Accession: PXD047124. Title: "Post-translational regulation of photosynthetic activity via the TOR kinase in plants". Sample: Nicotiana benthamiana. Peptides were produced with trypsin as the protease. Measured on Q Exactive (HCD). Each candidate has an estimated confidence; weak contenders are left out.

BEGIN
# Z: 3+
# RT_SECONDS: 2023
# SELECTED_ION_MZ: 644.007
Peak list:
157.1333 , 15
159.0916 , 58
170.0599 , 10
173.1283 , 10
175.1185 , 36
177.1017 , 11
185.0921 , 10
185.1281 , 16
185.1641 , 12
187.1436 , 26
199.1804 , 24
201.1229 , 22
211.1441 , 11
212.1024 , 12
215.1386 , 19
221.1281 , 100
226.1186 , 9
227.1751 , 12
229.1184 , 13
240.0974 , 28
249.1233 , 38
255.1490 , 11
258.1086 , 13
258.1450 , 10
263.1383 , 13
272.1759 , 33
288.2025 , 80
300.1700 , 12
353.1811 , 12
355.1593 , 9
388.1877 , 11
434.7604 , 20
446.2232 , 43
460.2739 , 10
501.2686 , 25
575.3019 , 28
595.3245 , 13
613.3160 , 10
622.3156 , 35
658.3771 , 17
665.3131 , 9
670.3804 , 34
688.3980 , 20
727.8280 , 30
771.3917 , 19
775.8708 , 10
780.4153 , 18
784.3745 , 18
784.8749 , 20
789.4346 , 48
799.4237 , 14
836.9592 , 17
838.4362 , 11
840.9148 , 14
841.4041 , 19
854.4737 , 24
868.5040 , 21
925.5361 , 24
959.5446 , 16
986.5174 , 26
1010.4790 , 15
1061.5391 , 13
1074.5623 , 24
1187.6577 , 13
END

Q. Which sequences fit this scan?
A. {"EQIEDKLDGLTIDEAIK": "99%"}

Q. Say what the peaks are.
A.
- b2-18, 240.0974
- b2, 258.1086
- b3-18, 353.1811
- y4, 460.2739
- y5, 575.3019
- y12^2, 658.3771
- y6-18, 670.3804
- y6, 688.3980
- y14-18^2, 771.3917
- y14^2, 780.4153
- y7, 789.4346
- y15^2, 836.9592
- b7-18, 838.4362
- y9, 959.5446
- b9-18, 1010.4790
- y10, 1074.5623
- y11, 1187.6577